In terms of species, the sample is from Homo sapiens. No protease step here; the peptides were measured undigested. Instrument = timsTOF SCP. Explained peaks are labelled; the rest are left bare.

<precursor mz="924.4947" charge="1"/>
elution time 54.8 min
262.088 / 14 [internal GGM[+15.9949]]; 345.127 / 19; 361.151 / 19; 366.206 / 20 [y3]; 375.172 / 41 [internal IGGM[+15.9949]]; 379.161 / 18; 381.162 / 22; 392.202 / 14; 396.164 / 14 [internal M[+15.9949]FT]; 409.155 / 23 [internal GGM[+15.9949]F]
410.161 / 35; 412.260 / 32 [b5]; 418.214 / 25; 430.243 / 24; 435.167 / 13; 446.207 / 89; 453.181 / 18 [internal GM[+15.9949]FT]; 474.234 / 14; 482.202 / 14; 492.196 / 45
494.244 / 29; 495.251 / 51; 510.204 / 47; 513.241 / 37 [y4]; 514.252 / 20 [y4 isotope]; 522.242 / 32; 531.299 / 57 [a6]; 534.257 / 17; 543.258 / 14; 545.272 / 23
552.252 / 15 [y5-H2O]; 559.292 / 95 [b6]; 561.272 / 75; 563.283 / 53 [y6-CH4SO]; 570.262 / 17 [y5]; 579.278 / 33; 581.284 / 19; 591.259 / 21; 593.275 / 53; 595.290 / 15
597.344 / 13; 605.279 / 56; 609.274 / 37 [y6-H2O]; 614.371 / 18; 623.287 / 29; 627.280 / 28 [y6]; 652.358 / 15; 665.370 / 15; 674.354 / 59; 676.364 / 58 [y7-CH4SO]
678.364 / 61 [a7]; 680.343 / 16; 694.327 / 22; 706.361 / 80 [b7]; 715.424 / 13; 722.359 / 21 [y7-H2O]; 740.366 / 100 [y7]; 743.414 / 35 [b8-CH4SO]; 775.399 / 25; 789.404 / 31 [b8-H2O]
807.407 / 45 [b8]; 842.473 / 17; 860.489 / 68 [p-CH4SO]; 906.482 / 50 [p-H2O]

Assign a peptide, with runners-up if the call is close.
AIIGGM[+15.9949]FTV
Match confidence: 0.98